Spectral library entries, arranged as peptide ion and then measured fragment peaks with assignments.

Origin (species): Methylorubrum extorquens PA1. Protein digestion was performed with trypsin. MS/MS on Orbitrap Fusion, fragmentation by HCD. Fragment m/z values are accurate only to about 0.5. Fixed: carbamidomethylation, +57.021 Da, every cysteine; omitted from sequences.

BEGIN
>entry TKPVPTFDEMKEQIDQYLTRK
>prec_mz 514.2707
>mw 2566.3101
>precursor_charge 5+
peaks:
120.18 : 66 (Imm-F)
129.12 : 100 (y1-H2O)
136.06 : 40 (Imm-Y)
159.06 : 15
169.10 : 48
171.17 : 11
175.13 : 12
197.20 : 22
212.12 : 11 (b2-H2O)
230.16 : 15 (b2)
251.10 : 18
279.09 : 11
353.17 : 20
384.22 : 10
391.09 : 16
396.23 : 24
404.28 : 41 (y3)
409.22 : 12 (b4-NH3)
412.85 : 12
414.38 : 11
426.24 : 20 (b4)
446.13 : 21
460.44 : 26
462.25 : 11 (y7^2)
468.46 : 12
485.15 : 14
486.09 : 12
502.66 : 14
508.00 : 21
510.91 : 27
517.35 : 50 (y4)
518.44 : 26
532.00 : 11
542.85 : 11
555.37 : 12
559.38 : 11
581.03 : 38
582.03 : 22
584.34 : 18
595.75 : 15
596.52 : 28
599.60 : 12
600.44 : 11
606.58 : 12
624.47 : 13 (b6)
638.37 : 15
647.39 : 13 (y10^2)
648.94 : 21
652.57 : 15
655.01 : 14
680.39 : 31 (y5)
686.02 : 39
711.58 : 14 (y11^2)
712.40 : 10
777.12 : 18 (y12^2)
808.59 : 23 (y6)
832.64 : 11
841.51 : 13 (y13^2)
842.51 : 17
899.13 : 21 (y14^2)
923.51 : 11 (y7)
1019.63 : 21
1028.30 : 41
1029.10 : 16
END
Estimated probability: 0.99

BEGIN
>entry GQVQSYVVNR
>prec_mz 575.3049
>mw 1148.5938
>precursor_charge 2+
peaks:
120.13 : 11
129.20 : 13
152.09 : 6
169.02 : 35 (b2-NH3)
175.18 : 15 (y1)
186.06 : 100 (b2)
199.05 : 6
211.23 : 12
228.17 : 12
233.13 : 25
240.14 : 6
259.94 : 5
261.16 : 24
268.16 : 5 (b3-NH3)
285.07 : 17 (b3)
289.14 : 10 (y2)
339.09 : 5
372.80 : 7
375.21 : 6
388.18 : 27 (y3)
396.12 : 6 (b4-NH3)
406.56 : 16
424.33 : 7
433.37 : 9 (y7^2)
438.15 : 5
444.87 : 5
447.98 : 5
479.83 : 6
483.17 : 6
487.32 : 30 (y4)
488.13 : 7 (y4 isotope)
508.30 : 8
518.57 : 9
521.34 : 6
537.93 : 11 (y9-H2O^2)
540.46 : 8
547.28 : 6
549.66 : 7
557.60 : 5
558.53 : 5
563.13 : 5
565.33 : 5
566.84 : 22
613.21 : 6
650.36 : 36 (y5)
651.42 : 7 (y5 isotope)
658.42 : 7
690.35 : 16
715.45 : 7
737.50 : 72 (y6)
738.48 : 15 (y6 isotope)
768.19 : 5
801.42 : 6
812.63 : 6
818.36 : 12
836.35 : 5
848.59 : 10
865.54 : 43 (y7)
866.45 : 16 (y7 isotope)
889.48 : 16
890.42 : 7
925.69 : 6
964.58 : 35 (y8)
965.46 : 10 (y8 isotope)
END
Estimated probability: 0.99

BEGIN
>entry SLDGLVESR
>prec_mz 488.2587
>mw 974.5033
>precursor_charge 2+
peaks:
120.11 : 8
127.10 : 5
129.19 : 10
130.18 : 4
133.17 : 7
136.00 : 4
149.06 : 4
157.06 : 3
173.11 : 100 (a2)
174.00 : 5
175.14 : 11 (y1)
180.12 : 4
185.11 : 35
201.17 : 19 (b2)
202.20 : 3
203.10 : 4
213.17 : 10
214.04 : 4
229.21 : 5
232.12 : 6
246.07 : 10 (y4^2)
260.13 : 5
262.13 : 18 (y2)
269.01 : 5
281.98 : 4
316.09 : 9 (b3)
352.87 : 10
354.90 : 6
356.22 : 3
365.28 : 3
367.16 : 4
373.24 : 15 (b4 or y3-H2O)
375.37 : 7
382.14 : 14
391.14 : 11 (y3)
409.56 : 6
410.40 : 8
427.29 : 11
428.18 : 9
431.90 : 5
453.67 : 4
458.33 : 5
468.19 : 3 (b5-H2O)
470.42 : 3
478.90 : 5
491.06 : 5
504.27 : 22
516.69 : 3
527.22 : 4
536.36 : 4
559.84 : 4
588.48 : 4
603.41 : 19 (y5)
604.24 : 6 (y5 isotope)
643.61 : 3
645.93 : 3
659.28 : 4
660.51 : 37 (y6)
661.48 : 4 (y6 isotope)
746.48 : 3
763.40 : 53
764.48 : 15
775.41 : 51 (y7)
776.40 : 8 (y7 isotope)
END
Estimated probability: 0.99

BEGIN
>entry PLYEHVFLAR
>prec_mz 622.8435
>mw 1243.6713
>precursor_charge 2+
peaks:
136.17 : 27 (Imm-Y)
162.13 : 10
175.08 : 39 (y1)
183.10 : 96 (a2)
187.09 : 46
211.11 : 46 (b2)
228.13 : 27 (y2-H2O)
246.06 : 16 (y2)
267.23 : 14
288.08 : 11
359.33 : 11 (y3)
371.76 : 32 (y6^2)
374.16 : 43 (b3)
376.03 : 14
430.22 : 15
436.39 : 22 (y7^2)
457.53 : 18
460.06 : 35
475.27 : 19 (a4)
503.31 : 27 (b4)
506.27 : 59 (y4)
507.30 : 18 (y4 isotope)
509.36 : 10
514.09 : 16
517.94 : 71 (y8^2)
538.09 : 10
547.48 : 10
566.85 : 9
571.79 : 31
574.58 : 70 (y9^2)
584.40 : 10
590.50 : 15
592.72 : 17
601.10 : 13
601.85 : 52
605.40 : 75 (y5)
606.21 : 12 (y5 isotope)
613.94 : 40 (p-H2O^2)
616.91 : 13
640.33 : 33 (b5)
653.32 : 17
670.59 : 11
707.39 : 10
739.43 : 35 (b6)
742.56 : 66 (y6)
743.48 : 22 (y6 isotope)
750.06 : 11
765.35 : 9
768.96 : 10
776.85 : 18
782.35 : 40
795.41 : 10
818.96 : 19
820.03 : 9
871.53 : 50 (y7)
872.57 : 9 (y7 isotope)
919.39 : 46
956.72 : 11
1013.69 : 10
1034.60 : 100 (y8)
1035.60 : 36 (y8 isotope)
1099.14 : 10
1147.57 : 10 (y9)
1148.56 : 16
END
Estimated probability: 0.99